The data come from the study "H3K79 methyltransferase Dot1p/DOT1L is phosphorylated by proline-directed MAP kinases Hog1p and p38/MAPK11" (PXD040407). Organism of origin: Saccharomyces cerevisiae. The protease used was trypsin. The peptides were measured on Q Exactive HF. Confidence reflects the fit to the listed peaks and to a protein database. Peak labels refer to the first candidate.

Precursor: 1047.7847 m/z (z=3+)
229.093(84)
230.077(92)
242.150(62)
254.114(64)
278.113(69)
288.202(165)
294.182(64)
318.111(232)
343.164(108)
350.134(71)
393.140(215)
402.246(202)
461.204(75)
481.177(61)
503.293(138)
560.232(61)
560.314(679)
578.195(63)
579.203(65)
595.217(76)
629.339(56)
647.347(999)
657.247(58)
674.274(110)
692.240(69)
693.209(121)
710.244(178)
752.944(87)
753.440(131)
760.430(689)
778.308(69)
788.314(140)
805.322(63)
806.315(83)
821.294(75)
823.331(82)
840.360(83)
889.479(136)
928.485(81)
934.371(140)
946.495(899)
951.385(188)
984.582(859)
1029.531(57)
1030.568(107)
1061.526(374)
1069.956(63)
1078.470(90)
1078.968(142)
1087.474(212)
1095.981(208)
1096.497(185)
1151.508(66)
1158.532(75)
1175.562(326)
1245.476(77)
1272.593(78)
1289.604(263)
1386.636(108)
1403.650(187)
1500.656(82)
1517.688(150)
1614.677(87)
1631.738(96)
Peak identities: y2 at 288.202, y3 at 402.246, y4 at 503.293, y5 at 560.314, y6 at 647.347, y7 at 760.430, y8 at 889.479, y9 at 946.495, y10 at 1061.526, y11 at 1175.562, y12 at 1289.604, y13 at 1403.650, y14 at 1517.688, y15 at 1631.738, y21++ at 1095.981, b3 at 318.111, b4 at 481.177, b5 at 595.217, b6 at 710.244, b7 at 823.331, b8 at 951.385, y6-H2O at 629.339, y9-H2O at 928.485, y11-NH3 at 1158.532, y12-NH3 at 1272.593, y13-NH3 at 1386.636, y14-NH3 at 1500.656, y21-NH3++ at 1087.474, y22-NH3++ at 1151.508, b5-NH3 at 578.195, b6-H2O at 692.240, b7-H2O at 805.322, int(NN) at 229.093, int(ND) at 230.077, int(LQ) at 242.150, int(YN) at 278.113, int(GEY) at 350.134, int(YND) at 393.140, int(PSSSSN) at 560.232
Interpretation: MGEYNDLQPSSSSNNNNNNDGELSGTNLR
Certainty: firm
Alternatives: none close
Modifications: none; Chemical formula: C123H193N41O54S; Bond coverage: 20 of 28; Organism: Saccharomyces cerevisiae; Precursor neutral mass: 3140.332 Da; Stretches of unproven order: M1-E3, P9-N14, L28-R29